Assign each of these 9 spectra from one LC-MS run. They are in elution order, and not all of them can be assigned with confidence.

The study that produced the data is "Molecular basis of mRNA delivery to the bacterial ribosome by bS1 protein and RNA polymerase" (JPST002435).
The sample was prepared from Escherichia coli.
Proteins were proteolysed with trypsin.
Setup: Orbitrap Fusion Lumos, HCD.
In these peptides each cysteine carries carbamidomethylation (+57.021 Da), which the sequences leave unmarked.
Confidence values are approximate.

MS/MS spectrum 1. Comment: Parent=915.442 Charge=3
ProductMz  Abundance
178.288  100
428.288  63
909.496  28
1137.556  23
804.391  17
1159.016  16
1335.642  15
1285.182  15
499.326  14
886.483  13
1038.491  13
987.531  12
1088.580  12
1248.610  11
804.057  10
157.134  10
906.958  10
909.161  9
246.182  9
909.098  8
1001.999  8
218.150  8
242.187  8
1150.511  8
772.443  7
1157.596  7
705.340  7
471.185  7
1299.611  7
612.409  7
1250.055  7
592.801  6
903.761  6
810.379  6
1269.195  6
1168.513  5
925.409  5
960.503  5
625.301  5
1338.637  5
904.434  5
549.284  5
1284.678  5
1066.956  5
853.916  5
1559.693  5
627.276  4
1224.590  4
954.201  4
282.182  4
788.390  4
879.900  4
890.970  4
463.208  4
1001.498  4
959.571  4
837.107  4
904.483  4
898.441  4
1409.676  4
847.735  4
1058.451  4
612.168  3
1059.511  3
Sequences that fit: {"FDKYAGQDIVSNASCTTNCLAPLAK": 0.99}
Assignments:
y2: 218.150
int LAP: 282.182
y4: 428.288
b8^2: 463.208
y5: 499.326
y6: 612.409
b5: 625.301
b13^2: 705.340
y7: 772.443
b7: 810.379
y16^2: 853.916
y8: 886.483
b8: 925.409
y9: 987.531
b9: 1038.491
b19-NH3^2: 1058.451
b19^2: 1066.956
y10: 1088.580
b10: 1137.556
b21-NH3^2: 1150.511
b21^2: 1159.016
b11: 1224.590
y11: 1248.610
b24^2: 1299.611
y12: 1335.642
b12: 1338.637
b13: 1409.676

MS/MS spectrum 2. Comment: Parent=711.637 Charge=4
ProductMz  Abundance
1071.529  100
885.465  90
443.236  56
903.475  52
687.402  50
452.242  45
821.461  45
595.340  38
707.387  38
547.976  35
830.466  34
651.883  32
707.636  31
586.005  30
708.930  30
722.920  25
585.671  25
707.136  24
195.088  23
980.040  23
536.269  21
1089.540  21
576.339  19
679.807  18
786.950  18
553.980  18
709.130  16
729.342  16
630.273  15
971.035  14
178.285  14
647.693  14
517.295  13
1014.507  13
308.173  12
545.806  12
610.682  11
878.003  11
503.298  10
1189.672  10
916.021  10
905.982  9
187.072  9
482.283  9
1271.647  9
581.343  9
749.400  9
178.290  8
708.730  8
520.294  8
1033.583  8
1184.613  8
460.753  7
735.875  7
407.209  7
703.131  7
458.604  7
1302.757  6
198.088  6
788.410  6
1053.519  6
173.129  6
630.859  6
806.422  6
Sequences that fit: {"GHIINKGEAIGVIAAQSIGE(-h2o)PGTQLTMR": 0.80}
Assignments:
int GE: 187.072
b2: 195.088
b3: 308.173
y3: 407.209
y8-H2O^2: 443.236
y8^2: 452.242
b14^3: 458.604
b9^2: 460.753
b15^3: 482.283
b10^2: 517.295
y4: 520.294
y10^2: 536.269
b11^2: 545.806
b17^3: 553.980
b12^2: 595.340
b19^3: 610.682
b20^3: 647.693
b13^2: 651.883
b14^2: 687.402
parent-H2O^4: 707.136
parent-NH3^4: 707.387
parent-NH3^4 isotope: 707.636
b15^2: 722.920
y14^2: 735.875
y6: 749.400
b16^2: 786.950
y7-H2O: 788.410
y7: 806.422
b17-H2O^2: 821.461
b17^2: 830.466
b18-H2O^2: 878.003
y8-H2O: 885.465
y8: 903.475
y18^2: 905.982
b20^2: 971.035
y9: 1014.507
b10: 1033.583
y10-H2O: 1053.519
y10: 1071.529
y11: 1184.613
b12: 1189.672
y12: 1271.647
b13: 1302.757

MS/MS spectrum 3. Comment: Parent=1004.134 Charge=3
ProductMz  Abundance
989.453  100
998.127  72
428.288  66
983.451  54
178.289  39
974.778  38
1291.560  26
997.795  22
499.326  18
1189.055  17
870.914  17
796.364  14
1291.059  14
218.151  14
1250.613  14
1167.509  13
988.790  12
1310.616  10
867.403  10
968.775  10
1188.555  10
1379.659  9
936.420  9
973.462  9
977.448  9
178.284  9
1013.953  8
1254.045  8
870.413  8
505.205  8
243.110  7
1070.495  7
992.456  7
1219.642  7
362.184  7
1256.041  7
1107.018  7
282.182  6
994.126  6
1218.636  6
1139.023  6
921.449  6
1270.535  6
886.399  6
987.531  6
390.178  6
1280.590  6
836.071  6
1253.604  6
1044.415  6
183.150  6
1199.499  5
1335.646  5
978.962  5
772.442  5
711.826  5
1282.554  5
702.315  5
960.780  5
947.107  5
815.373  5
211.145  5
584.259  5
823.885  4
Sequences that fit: unidentified

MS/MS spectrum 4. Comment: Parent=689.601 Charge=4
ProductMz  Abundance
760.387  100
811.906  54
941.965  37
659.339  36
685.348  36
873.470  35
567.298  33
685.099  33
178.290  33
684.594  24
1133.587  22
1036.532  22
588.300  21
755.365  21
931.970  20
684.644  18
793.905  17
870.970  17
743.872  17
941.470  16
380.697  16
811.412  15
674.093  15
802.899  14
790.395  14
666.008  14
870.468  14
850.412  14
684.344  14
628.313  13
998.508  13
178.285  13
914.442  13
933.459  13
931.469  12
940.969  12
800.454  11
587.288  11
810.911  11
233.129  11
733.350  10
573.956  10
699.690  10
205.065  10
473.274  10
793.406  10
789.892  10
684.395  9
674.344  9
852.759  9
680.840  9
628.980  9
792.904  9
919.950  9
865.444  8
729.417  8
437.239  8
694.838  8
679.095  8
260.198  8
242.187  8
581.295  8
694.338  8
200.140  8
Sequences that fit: {"AKIELSSAQQTDVNLPYITADATGPK with an aluminium ion in place of three protons (+23.958 Da) (unlocalised)": 0.90}
Assignments:
b2: 200.140
int KI: 242.187
y8^2: 380.697
y9^2: 437.239
y5: 473.274
y11^2: 567.298
y6: 588.300
y7: 659.339
parent-H2O^4: 685.099
parent-NH3^4: 685.348
b7: 729.417
b14^2: 755.365
y8: 760.387
b8: 800.454
b15-H2O^2: 802.899
b15^2: 811.906
y16^2: 850.412
y9: 873.470
y17^2: 914.442
b17-NH3^2: 933.459
b17^2: 941.965
b18^2: 998.508
y10: 1036.532
y11: 1133.587

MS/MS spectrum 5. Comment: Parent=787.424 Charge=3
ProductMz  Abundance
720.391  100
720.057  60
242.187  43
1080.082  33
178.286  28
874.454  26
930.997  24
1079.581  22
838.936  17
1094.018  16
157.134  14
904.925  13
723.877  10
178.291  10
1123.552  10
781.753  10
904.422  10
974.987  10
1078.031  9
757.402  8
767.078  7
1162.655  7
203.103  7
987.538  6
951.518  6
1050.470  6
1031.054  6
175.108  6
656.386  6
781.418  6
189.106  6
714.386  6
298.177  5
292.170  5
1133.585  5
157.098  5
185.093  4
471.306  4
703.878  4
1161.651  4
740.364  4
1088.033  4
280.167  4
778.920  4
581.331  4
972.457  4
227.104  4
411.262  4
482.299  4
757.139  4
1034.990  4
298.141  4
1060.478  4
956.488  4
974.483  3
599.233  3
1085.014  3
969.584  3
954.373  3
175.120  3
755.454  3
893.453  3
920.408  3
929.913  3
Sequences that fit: {"TTPSIIAYTQDGE(me)TLVGQPAKR": 0.60, "TTPSIIAYTQD(me)GETLVGQPAKR": 0.25}
The peaks do not settle the modification site.
Assignments, taking the likeliest candidate:
a2: 175.108
y1: 175.120
b2-H2O: 185.093
b2: 203.103
int PSI-H2O: 280.167
int PSI: 298.177
int PSII: 411.262
y4: 471.306
int PSIIA: 482.299
y6: 656.386
y20^3: 720.057
y20^3 isotope: 720.391
y7: 755.454
y14^2: 757.402
parent-H2O^3: 781.418
parent-NH3^3: 781.753
y15^2: 838.936
y16^2: 874.454
y17^2: 930.997
y9: 969.584
y18^2: 987.538
y19^2: 1031.054
y20^2: 1079.581
y20^2 isotope: 1080.082

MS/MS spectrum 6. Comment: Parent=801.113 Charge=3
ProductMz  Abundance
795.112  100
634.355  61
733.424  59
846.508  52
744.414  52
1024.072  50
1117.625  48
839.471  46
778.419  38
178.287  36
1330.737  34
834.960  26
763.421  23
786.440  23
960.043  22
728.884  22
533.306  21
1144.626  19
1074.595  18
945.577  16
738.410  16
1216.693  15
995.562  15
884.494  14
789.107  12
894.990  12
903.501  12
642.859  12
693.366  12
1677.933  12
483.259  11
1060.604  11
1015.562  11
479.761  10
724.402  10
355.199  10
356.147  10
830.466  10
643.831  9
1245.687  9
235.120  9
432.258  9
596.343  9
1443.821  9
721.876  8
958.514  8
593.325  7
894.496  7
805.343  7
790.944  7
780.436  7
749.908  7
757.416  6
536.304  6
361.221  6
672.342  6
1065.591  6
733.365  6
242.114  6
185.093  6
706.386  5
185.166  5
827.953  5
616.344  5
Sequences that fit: {"IGT(-h2o)TGAIQPHINVGDVLVTTASVR": 0.65, "IGTT(-h2o)GAIQPHINVGDVLVTTASVR": 0.25}
The peaks do not settle the modification site.
Assignments, taking the likeliest candidate:
int T(-h2o)T: 185.093
int PH: 235.120
int GT(-h2o)T: 242.114
b4: 355.199
y3: 361.221
y4: 432.258
b10^2: 479.761
b6: 483.259
y5: 533.306
b11^2: 536.304
b12^2: 593.325
b7: 596.343
y6-H2O: 616.344
y6: 634.355
b13^2: 642.859
b8-H2O: 706.386
b8: 724.402
b15^2: 728.884
y7: 733.424
y22^3: 744.414
y23^3: 763.421
b16^2: 778.419
y15^2: 790.944
parent-H2O^3: 795.112
y16-H2O^2: 830.466
b17^2: 834.960
y16^2: 839.471
y8: 846.508
b18^2: 884.494
y17-H2O^2: 894.496
y17-NH3^2: 894.990
y17^2: 903.501
y9: 945.577
b10: 958.514
y18^2: 960.043
y19^2: 995.562
y20-NH3^2: 1015.562
y20^2: 1024.072
y10: 1060.604
y21-H2O^2: 1065.591
y21^2: 1074.595
y11: 1117.625
y23^2: 1144.626
y12: 1216.693
y13: 1330.737
y14: 1443.821
y16: 1677.933

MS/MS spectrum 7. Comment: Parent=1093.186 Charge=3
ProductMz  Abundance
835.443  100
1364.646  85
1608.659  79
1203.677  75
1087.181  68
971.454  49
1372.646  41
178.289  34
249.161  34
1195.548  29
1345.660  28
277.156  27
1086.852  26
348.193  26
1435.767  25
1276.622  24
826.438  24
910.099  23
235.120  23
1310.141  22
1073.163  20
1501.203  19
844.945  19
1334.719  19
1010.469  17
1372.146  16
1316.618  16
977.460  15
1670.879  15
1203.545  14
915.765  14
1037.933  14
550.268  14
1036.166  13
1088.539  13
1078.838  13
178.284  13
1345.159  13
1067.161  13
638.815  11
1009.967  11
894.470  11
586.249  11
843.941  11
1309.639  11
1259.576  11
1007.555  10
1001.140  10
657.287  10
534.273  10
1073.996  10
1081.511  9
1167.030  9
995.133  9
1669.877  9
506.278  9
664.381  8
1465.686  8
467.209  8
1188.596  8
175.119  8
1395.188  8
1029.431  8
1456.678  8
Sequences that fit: {"GDGEQVAGGETVANWDPHTMPVITEVSGFVR + a sodium ion in place of a proton (+21.982 Da) (site open)": 0.40}
Assignments:
y1: 175.119
int PHTM: 467.209
b6: 586.249
b7: 657.287
y6: 664.381
y15-H2O^2: 826.438
y15^2: 835.443
y8: 894.470
y9: 1007.555
b20^2: 1037.933
parent-H2O^3: 1087.181
y11: 1203.677
y12: 1334.719
y13: 1435.767
b16: 1608.659
y15: 1669.877
y15 isotope: 1670.879

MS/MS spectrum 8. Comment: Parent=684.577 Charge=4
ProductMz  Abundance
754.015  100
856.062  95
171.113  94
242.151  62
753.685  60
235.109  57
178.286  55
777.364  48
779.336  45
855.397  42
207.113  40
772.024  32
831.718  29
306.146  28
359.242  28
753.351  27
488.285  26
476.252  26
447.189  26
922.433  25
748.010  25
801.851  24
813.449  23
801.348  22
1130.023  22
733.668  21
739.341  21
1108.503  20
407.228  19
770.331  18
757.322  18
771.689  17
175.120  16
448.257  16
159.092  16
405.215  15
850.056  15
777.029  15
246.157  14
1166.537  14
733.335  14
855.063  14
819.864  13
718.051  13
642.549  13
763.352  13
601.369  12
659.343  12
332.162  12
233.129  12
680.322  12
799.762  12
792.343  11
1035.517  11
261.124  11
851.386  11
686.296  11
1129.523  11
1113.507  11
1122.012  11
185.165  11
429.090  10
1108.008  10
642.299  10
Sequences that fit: {"GLAYAPYADLVWCETSTPDLELAR, carrying an aluminium ion in place of three protons (+23.958 Da) at an undetermined site": 0.90}
Assignments:
W immonium: 159.092
b2: 171.113
y1: 175.120
b3: 242.151
y2: 246.157
int AYA: 306.146
int YAP: 332.162
y3: 359.242
b4: 405.215
y7^2: 407.228
int PYAD: 447.189
a5: 448.257
b5: 476.252
y4: 488.285
y5: 601.369
int PYADLV: 659.343
parent-NH3^4: 680.322
y13-H2O^2: 792.343
y13^2: 801.348
y13^2 isotope: 801.851
y7: 813.449
b9: 922.433
b10: 1035.517
y19-NH3^2: 1122.012

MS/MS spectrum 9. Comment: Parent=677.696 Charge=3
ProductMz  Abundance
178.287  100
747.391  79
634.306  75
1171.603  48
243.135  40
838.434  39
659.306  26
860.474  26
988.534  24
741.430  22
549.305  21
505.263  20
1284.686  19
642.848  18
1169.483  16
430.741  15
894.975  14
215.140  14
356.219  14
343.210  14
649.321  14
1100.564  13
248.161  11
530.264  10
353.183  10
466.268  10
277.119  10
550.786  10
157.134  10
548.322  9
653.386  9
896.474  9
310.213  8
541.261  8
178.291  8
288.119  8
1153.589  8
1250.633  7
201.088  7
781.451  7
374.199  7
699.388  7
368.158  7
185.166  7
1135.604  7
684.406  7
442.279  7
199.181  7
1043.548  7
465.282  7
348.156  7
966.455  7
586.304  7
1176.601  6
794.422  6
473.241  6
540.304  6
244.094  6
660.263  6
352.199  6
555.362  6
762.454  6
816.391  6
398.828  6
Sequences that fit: {"LELPSLQDFGALLEE(me)QSK": 0.55, "LELPSLQDFGALLEEQSK(me)": 0.10}
The peaks do not settle the modification site.
Assignments, taking the likeliest candidate:
a2: 215.140
b2: 243.135
int QD: 244.094
b3: 356.219
y6^2: 374.199
y7^2: 430.741
y4: 505.263
b5: 540.304
int PSLQD: 541.261
y5: 634.306
b6: 653.386
y6: 747.391
b7: 781.451
y15^2: 838.434
y7: 860.474
y16^2: 894.975
b8: 896.474
y9: 988.534
b9: 1043.548
b10: 1100.564
y10: 1135.604
b11-H2O: 1153.589
b11: 1171.603
y11: 1250.633
b12: 1284.686